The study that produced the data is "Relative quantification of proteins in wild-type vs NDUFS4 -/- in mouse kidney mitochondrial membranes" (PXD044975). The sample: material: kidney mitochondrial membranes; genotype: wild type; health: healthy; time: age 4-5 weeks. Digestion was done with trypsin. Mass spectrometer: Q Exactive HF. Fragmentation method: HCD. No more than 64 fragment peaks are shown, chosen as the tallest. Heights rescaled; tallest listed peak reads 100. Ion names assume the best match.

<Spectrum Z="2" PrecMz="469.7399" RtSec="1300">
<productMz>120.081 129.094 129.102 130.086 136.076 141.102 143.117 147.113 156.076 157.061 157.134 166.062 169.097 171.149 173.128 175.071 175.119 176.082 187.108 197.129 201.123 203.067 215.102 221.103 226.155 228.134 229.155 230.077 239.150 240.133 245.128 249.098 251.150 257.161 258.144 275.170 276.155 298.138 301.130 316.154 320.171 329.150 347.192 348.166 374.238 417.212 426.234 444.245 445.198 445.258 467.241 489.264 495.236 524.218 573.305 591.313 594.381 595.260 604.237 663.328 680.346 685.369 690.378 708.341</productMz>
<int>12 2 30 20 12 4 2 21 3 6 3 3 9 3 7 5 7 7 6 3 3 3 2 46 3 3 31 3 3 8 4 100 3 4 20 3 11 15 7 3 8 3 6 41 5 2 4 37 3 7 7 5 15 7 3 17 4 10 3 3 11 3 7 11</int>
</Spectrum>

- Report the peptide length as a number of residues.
  8 residues in total.

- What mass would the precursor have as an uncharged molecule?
  (m/z − 1.00728) × 2 = 937.465 Da.

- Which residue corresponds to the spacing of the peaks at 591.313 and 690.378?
  gap=99.065; residue=valine (V); residue mass=99.068

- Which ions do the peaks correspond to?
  {"249.098": "b(2)", "221.103": "a(2)", "348.166": "b(3)", "444.245": "y(4)", "129.102": "y(1)-H2O", "147.113": "y(1)", "130.086": "y(1)-NH3", "258.144": "y(2)-H2O", "591.313": "y(5)", "495.236": "b(4)", "298.138": "int(PAE)", "120.081": "F immonium", "276.155": "y(2)", "169.097": "int(PA)", "320.171": "a(3)", "467.241": "a(4)", "690.378": "y(6)", "347.192": "y(3)", "426.234": "y(4)-H2O", "141.102": "int(PA-CO)", "245.128": "int(FP)", "573.305": "y(5)-H2O", "663.328": "b(6)"}

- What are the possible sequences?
  [-17.0265]-QHVFPAEK
Match confidence: very strong
Runners-up: -

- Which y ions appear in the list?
  y1, y2, y3, y4, y5 and y6.

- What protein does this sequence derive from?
  Acyl-CoA dehydrogenase family member 11 (Acad11, Q80XL6), residues 391 to 398.